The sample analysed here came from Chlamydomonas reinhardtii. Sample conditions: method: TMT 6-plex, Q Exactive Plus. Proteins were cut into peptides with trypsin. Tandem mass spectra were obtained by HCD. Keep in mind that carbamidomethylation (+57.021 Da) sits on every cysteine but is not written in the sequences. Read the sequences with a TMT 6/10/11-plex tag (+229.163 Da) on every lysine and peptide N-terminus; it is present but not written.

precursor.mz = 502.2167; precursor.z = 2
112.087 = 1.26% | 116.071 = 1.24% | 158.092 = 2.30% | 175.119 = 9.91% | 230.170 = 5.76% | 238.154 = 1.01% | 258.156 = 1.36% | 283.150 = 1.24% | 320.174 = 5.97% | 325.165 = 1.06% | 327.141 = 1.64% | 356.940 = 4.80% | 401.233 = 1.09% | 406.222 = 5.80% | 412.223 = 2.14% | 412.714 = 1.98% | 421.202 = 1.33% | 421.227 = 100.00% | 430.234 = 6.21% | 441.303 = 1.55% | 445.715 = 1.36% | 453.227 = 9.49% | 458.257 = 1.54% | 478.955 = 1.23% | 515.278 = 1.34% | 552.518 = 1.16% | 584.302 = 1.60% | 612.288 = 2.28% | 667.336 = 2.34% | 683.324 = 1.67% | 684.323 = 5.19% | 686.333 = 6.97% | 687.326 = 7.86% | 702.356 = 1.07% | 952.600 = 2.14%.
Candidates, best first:
1. GGGGGS[Phospho]M[Oxidation]R, probability 0.90
PTMs: phosphorylation on S6 and oxidation on M7
Molecular formula: C32[13C]4H64N12[15N]O16PS
Calculated mass: 1002.4157 Da
Cleavages seen: 4 of 7
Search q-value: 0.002
Stretches of unproven order: G1-G3, S6-M7
Marked peaks:
* 175.119 = y1
* 453.227 = precursor-H3PO4^2
* 230.170 = cleaved tag
* 158.092 = y1-NH3
* 584.302 = b6-H3PO4
* 458.257 = b4
* 258.156 = y2-CH4SO
* 515.278 = b5
* 112.087 = imm(R-NH3)
* 401.233 = b3